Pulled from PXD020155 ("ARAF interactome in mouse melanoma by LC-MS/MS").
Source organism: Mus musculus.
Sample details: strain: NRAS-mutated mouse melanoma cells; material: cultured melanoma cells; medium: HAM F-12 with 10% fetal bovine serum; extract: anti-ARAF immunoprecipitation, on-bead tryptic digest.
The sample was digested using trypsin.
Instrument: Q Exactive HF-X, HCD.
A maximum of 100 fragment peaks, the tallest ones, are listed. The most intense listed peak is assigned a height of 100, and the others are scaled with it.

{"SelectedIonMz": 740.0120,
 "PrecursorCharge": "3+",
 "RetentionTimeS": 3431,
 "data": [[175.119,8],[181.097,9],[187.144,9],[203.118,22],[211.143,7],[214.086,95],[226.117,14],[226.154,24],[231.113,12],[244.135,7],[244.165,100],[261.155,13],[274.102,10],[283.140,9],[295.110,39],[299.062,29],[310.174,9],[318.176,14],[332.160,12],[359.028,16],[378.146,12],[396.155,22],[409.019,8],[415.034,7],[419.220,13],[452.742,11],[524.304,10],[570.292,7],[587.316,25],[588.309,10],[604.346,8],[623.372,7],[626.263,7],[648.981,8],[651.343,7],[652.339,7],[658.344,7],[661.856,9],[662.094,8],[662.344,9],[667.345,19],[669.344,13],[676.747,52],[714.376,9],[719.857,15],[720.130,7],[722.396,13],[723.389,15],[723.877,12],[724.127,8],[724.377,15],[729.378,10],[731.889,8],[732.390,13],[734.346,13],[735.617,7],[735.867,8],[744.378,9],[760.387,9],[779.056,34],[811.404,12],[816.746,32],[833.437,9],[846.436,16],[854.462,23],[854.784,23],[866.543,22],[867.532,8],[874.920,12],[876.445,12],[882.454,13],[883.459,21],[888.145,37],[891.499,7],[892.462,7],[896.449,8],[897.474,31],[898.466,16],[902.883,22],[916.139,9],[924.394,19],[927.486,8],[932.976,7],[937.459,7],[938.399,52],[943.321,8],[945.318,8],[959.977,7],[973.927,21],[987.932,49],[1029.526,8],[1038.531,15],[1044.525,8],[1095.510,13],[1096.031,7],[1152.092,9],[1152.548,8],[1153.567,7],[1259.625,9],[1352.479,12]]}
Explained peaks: none made
Ranked matches: none found
Precursor neutral mass: 2217.014 Da